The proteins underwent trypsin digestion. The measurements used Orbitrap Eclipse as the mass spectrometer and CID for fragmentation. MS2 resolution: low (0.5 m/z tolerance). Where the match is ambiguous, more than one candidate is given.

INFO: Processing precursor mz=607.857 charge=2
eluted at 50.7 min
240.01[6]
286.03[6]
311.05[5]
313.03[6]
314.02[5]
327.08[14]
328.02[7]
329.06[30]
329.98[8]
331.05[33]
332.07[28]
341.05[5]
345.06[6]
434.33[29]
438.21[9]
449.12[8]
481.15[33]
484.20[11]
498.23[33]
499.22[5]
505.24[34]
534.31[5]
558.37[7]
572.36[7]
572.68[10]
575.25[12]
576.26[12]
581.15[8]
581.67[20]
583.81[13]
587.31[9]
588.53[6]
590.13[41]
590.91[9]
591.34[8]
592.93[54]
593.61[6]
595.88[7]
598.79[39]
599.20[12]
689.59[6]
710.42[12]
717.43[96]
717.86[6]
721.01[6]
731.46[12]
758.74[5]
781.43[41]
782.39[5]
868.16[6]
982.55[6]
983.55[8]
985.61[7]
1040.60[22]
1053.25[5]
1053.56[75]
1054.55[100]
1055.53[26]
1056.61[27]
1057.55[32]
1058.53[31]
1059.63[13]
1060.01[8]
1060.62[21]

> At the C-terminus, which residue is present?
Residue: arginine (R).

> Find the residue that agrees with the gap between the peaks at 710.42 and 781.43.
The residue matching the gap of 71.01 is alanine (A), residue mass 71.04.

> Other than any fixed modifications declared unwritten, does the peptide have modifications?
Yes, list a TMTpro tag on the N-terminus.

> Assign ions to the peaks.
498.23 -> y4, 710.42 -> y6 +VL, 781.43 -> y7 +A, 434.33 -> b1 +[TMTpro]-E, 505.24 -> b2 +A, 717.43 -> b4 +VL, 1040.60 -> b7 +PPE, 587.31 -> b3-NH3, 576.26 -> a3, 598.79 -> precursor-H2O 2+, 499.22 -> y4 iso1, 782.39 -> y7 iso1

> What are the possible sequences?
- [TMTpro]-EAVLPPER 0.99

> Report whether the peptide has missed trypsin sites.
No missed sites.